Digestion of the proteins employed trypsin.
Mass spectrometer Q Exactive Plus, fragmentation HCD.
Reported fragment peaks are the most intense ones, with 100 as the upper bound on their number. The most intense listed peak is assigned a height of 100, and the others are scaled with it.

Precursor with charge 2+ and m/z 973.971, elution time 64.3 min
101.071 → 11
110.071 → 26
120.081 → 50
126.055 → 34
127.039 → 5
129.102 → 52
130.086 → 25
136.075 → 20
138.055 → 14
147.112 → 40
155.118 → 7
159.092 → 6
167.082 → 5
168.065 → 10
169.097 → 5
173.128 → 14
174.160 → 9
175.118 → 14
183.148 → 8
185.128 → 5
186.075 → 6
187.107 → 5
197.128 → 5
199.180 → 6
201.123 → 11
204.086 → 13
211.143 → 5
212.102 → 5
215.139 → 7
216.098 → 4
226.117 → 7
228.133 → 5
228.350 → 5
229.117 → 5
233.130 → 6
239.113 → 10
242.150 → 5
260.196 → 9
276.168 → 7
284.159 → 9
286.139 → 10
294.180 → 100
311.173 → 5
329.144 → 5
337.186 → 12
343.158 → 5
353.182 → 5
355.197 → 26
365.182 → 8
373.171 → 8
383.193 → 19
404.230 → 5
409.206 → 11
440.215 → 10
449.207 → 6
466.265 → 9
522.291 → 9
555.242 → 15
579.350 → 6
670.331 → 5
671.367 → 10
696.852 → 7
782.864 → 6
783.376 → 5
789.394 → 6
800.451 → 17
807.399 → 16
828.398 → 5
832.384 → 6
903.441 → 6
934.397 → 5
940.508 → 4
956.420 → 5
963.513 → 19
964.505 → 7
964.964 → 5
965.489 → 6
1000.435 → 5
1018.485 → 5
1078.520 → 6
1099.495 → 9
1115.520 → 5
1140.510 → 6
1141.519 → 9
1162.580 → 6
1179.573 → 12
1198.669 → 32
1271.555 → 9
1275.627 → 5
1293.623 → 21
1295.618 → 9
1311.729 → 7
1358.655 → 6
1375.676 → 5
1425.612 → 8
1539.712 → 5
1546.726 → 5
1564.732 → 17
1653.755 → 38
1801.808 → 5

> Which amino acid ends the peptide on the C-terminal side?
Residue: lysine (K).

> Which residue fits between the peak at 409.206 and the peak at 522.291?
With a residue mass of 113.084, leucine or isoleucine (L/I) matches the gap of 113.085.

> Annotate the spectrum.
147.11	y(1) +K
294.18	y(2) +F
409.21	y(3) +D
522.29	y(4) +L
807.40	y(7) +PGM
963.51	y(8) +R
1078.52	y(9) +D
1179.57	y(10) +T
1293.62	y(11) +N
696.85	y(12)^2+ +V
1564.73	y(14) +GD
782.86	y(14)^2+
383.19	b(4)
440.22	b(5) +G
555.24	b(6) +D
1140.51	b(11)
1653.76	b(16)
129.10	y(1)-H2O
130.09	y(1)-NH3
276.17	y(2)-H2O
789.39	y(7)-H2O
1275.63	y(11)-H2O
1375.68	y(12)-NH3
1546.73	y(14)-H2O
365.18	b(4)-H2O
355.20	a(4)
964.96	precursor-H2O^2+
173.13	internal-TV-CO
201.12	internal-TV
216.10	internal-NT
229.12	internal-LD
329.14	internal-DVN
373.17	internal-TVGD
101.07	Q immonium
120.08	F immonium
1141.52	b(11) isotope

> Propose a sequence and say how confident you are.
{"(pyro)-QATVGDVNTDRPGMLDFK": "secure, 99%"}

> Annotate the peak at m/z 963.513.
The ion y(8) gives the peak at m/z 963.513; it corresponds to the last 8 residues (RPGMLDFK), charge 1+.